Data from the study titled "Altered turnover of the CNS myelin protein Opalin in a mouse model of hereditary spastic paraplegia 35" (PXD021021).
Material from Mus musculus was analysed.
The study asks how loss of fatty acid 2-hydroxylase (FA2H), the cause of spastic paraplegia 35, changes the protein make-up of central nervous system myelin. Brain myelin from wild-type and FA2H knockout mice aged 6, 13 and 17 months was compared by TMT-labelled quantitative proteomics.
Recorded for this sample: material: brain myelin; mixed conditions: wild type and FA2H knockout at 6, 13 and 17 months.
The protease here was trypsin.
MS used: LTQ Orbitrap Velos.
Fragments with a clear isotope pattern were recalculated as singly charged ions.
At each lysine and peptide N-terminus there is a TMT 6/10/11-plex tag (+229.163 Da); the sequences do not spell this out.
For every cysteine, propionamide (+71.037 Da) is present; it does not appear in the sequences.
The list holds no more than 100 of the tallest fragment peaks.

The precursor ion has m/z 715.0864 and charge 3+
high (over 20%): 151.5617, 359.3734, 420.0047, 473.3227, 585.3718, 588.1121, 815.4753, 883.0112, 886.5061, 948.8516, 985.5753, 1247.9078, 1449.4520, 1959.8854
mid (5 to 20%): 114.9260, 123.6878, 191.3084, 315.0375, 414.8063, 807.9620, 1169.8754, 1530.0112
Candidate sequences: {"TLLEEAVPLSCTLPK": "90%"}
PTMs: only the fixed ones
Monoisotopic mass: 2142.2376 Da
Error: -0.1 ppm
Backbone bonds with an ion: 4 of 14
From protein: CAP-Gly domain-containing linker protein 3 (Clip3, B9EHT4)
Location: 260-274
Species: Mus musculus
Neutral mass: 2142.237 Da
Order taken from the database: T1-E5, P8-L13, P14-K15
Identified fragments: 473.3227: y2, 815.4753: b5, 886.5061: b6, 985.5753: b7